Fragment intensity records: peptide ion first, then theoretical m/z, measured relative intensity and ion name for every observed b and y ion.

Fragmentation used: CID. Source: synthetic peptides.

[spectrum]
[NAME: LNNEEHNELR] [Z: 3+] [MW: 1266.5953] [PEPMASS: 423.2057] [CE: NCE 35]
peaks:
(175.119 | 0.056) <y1>
(209.126 | 0.003) <y3²⁺>
(228.134 | 0.196) <b2>
(266.148 | 0.016) <y4²⁺>
(288.203 | 0.120) <y2>
(334.677 | 0.080) <y5²⁺>
(342.177 | 0.028) <b3>
(369.164 | 0.042) <b6²⁺>
(399.199 | 0.167) <y6²⁺>
(417.246 | 0.190) <y3>
(426.186 | 0.001) <b7²⁺>
(463.720 | 0.100) <y7²⁺>
(471.220 | 0.037) <b4>
(490.707 | 0.034) <b8²⁺>
(520.741 | 1.000) <y8²⁺>
(531.289 | 0.068) <y4>
(547.249 | 0.014) <b9²⁺>
(577.763 | 0.728) <y9²⁺>
(600.262 | 0.020) <b5>
(668.347 | 0.023) <y5>
(737.321 | 0.004) <b6>
(797.390 | 0.011) <y6>
(851.364 | 0.002) <b7>
(926.433 | 0.004) <y7>
(980.407 | 0.003) <b8>

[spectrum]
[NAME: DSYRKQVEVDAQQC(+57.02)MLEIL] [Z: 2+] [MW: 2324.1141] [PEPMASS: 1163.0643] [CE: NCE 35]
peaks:
(366.130 | 0.003) <b3>
(374.229 | 0.009) <y3>
(487.313 | 0.010) <y4>
(522.231 | 0.056) <b4>
(553.285 | 0.017) <b9²⁺>
(618.353 | 0.004) <y5>
(646.318 | 0.016) <b11²⁺>
(650.326 | 0.062) <b5>
(710.347 | 0.013) <b12²⁺>
(774.376 | 0.024) <b13²⁺>
(778.384 | 0.096) <y6>
(778.384 | 0.096) <b6>
(854.391 | 0.035) <b14²⁺>
(877.453 | 0.191) <b7>
(902.453 | 0.038) <y15²⁺>
(906.442 | 0.029) <y7>
(919.912 | 0.086) <b15²⁺>
(976.454 | 0.209) <b16²⁺>
(980.503 | 0.020) <y16²⁺>
(1006.495 | 0.205) <b8>
(1034.501 | 0.037) <y8>
(1040.975 | 0.632) <b17²⁺>
(1097.517 | 0.573) <b18²⁺>
(1105.538 | 1.000) <y9>
(1105.551 | 1.000) <y18²⁺>
(1105.564 | 1.000) <b9>
(1220.565 | 0.584) <y10>
(1220.591 | 0.584) <b10>
(1291.628 | 0.117) <b11>
(1319.633 | 0.020) <y11>
(1419.686 | 0.140) <b12>
(1448.676 | 0.017) <y12>
(1547.744 | 0.123) <y13>
(1547.745 | 0.123) <b13>
(1675.803 | 0.005) <y14>
(1707.776 | 0.013) <b14>
(1803.898 | 0.011) <y15>
(1838.816 | 0.020) <b15>
(1951.900 | 0.004) <b16>
(1959.999 | 0.002) <y16>

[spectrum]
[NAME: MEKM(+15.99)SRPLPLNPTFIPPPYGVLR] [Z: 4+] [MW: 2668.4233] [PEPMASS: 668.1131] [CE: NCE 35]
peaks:
(195.096 | 0.002) <b3²⁺>
(261.090 | 0.022) <b2>
(288.203 | 0.002) <y2>
(292.807 | 0.001) <b7³⁺>
(304.182 | 0.005) <y5²⁺>
(312.130 | 0.005) <b5²⁺>
(330.502 | 0.007) <b8³⁺>
(352.708 | 0.039) <y6²⁺>
(362.853 | 0.006) <b9³⁺>
(387.271 | 0.006) <y3>
(389.185 | 0.012) <b3>
(390.181 | 0.006) <b6²⁺>
(400.547 | 0.013) <b10³⁺>
(401.235 | 0.100) <y7²⁺>
(438.562 | 0.005) <b11³⁺>
(444.293 | 0.025) <y4>
(449.761 | 1.000) <y8²⁺>
(470.913 | 0.008) <b12³⁺>
(495.249 | 0.023) <b8²⁺>
(504.595 | 0.044) <b13³⁺>
(506.303 | 0.063) <y9²⁺>
(536.221 | 0.013) <b4>
(553.618 | 0.061) <b14³⁺>
(579.837 | 0.017) <y10²⁺>
(591.313 | 0.360) <b15³⁺>
(600.317 | 0.108) <b10²⁺>
(607.356 | 0.041) <y5>
(623.253 | 0.059) <b5>
(630.361 | 0.044) <y11²⁺>
(656.014 | 0.087) <b17³⁺>
(657.339 | 0.138) <b11²⁺>
(678.887 | 0.038) <y12²⁺>
(704.409 | 0.075) <y6>
(712.077 | 0.017) <y19³⁺>
(735.909 | 0.004) <y13²⁺>
(742.720 | 0.012) <b19³⁺>
(756.389 | 0.163) <b13²⁺>
(761.727 | 0.015) <b20³⁺>
(779.354 | 0.018) <b6>
(792.451 | 0.009) <y14²⁺>
(801.462 | 0.127) <y7>
(803.787 | 0.046) <y21³⁺>
(829.923 | 0.721) <b14²⁺>
(840.977 | 0.014) <y15²⁺>
(846.802 | 0.041) <y22³⁺>
(886.465 | 0.936) <b15²⁺>
(897.519 | 0.021) <y16²⁺>
(898.515 | 0.620) <y8>
(934.992 | 0.004) <b16²⁺>
(983.518 | 0.004) <b17²⁺>
(989.491 | 0.012) <b8>
(1011.599 | 0.020) <y9>
(1024.096 | 0.004) <y18²⁺>
(1067.612 | 0.004) <y19²⁺>
(1113.576 | 0.005) <b19²⁺>
(1142.087 | 0.001) <b20²⁺>
(1158.667 | 0.016) <y10>
(1199.628 | 0.001) <b10>